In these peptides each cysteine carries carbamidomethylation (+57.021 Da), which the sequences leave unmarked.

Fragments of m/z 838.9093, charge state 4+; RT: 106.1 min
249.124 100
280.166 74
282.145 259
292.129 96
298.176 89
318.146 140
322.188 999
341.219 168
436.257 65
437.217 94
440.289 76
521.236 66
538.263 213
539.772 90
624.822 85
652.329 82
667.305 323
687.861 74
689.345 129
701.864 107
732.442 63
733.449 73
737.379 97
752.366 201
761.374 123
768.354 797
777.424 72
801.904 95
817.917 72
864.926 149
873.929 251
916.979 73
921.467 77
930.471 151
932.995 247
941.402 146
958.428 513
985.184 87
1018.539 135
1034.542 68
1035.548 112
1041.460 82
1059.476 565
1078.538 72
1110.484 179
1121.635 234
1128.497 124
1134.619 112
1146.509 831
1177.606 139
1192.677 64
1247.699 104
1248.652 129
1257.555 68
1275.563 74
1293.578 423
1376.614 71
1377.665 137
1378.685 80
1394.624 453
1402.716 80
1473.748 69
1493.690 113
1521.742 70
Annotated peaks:
- int(TF), 249.124
- int(PLS-H2O), 280.166
- int(TW(+3.99)), 292.129
- int(PLS), 298.176
- y2, 322.188
- b5, 436.257
- y3, 437.217
- y4-NH3, 521.236
- y4, 538.263
- b13^2+, 652.329
- y5, 667.305
- b14^2+, 701.864
- b15^2+, 737.379
- y6, 768.354
- b16^2+, 801.904
- b18-H2O^2+, 864.926
- b18^2+, 873.929
- b19-H2O^2+, 921.467
- b19^2+, 930.471
- y7-NH3, 941.402
- y7, 958.428
- y8-H2O, 1041.460
- y8, 1059.476
- y9-H2O, 1128.497
- y9, 1146.509
- y10-H2O, 1275.563
- y10, 1293.578
- y11-H2O, 1376.614
- y11, 1394.624
- b14, 1402.716
- b15, 1473.748
- y12, 1493.690
Peptide: GPAPLSLALAHCDVAESGLVTFSTW(+3.99)TETDFR [90%]
Modifications: oxidation to kynurenine on W25
Formula: C148H226N38O49S
Calculated mass: 3351.6082 Da
Explained intensity: 67%
Cleavages seen: 17 of 30
Protein: Cytochrome b6-f complex iron-sulfur subunit, chloroplastic (petC, P49728)
Position in protein: 168-198

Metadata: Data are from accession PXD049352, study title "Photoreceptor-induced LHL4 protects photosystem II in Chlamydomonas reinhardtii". Species: Chlamydomonas reinhardtii. Protein cleavage by trypsin. Spectra were acquired on Orbitrap Exploris 480.